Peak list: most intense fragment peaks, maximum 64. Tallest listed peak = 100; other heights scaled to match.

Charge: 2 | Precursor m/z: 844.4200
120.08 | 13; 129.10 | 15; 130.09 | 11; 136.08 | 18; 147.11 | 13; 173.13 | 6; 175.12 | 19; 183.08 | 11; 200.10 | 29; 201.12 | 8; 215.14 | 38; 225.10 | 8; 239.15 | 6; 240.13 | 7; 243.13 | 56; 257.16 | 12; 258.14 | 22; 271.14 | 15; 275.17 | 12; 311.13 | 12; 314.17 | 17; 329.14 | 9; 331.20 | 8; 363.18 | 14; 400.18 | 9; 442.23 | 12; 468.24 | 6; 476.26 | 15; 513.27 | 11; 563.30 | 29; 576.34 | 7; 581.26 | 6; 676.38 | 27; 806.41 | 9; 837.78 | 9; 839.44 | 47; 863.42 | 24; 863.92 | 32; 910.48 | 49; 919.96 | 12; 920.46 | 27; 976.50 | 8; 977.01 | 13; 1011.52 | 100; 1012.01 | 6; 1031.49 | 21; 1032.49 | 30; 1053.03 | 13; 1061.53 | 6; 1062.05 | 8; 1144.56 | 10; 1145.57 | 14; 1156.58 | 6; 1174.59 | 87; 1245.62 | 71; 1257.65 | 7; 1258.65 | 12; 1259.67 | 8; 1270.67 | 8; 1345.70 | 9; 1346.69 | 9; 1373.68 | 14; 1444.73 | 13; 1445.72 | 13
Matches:
- LEAQAYTAYLSGMLR at M+1 (confidence 90%)
Mods: none
Monoisotopic mass: 1685.8447 Da
Protein match: Signal recognition particle subunit SRP68 (SRP68, Q9UHB9)
Protein's organism: Homo sapiens
Measured neutral mass: 1686.825 Da (M+1 peak)
Order not fixed by the main ion series: L1-E2, G12-L14
Ions assigned:
| m/z | ion |
|---|---|
| 136.08 | imm Y |
| 173.13 | internal LS-CO |
| 175.12 | y1 |
| 200.10 | internal AQ |
| 201.12 | internal LS |
| 215.14 | a2 |
| 240.13 | internal LSG-H2O |
| 243.13 | b2 |
| 258.14 | internal LSG |
| 271.14 | internal AQA |
| 311.13 | internal EAQ-H2O |
| 314.17 | b3 |
| 329.14 | internal EAQ |
| 400.18 | internal EAQA |
| 442.23 | b4 |
| 476.26 | y4 |
| 513.27 | b5 |
| 563.30 | y5 |
| 676.38 | y6 |
| 839.44 | y7 |
| 910.48 | y8 |
| 1011.52 | y9 |
| 1156.58 | y10-H2O |
| 1174.59 | y10 |
| 1245.62 | y11 |
| 1373.68 | y12 |

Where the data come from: The sample was prepared from Homo sapiens. The sample: run type: fraction series; strain: HEK293; material: cells; dose: 1 mg peptide; fraction: 03. enzyme=trypsin. Fragmentation | HCD.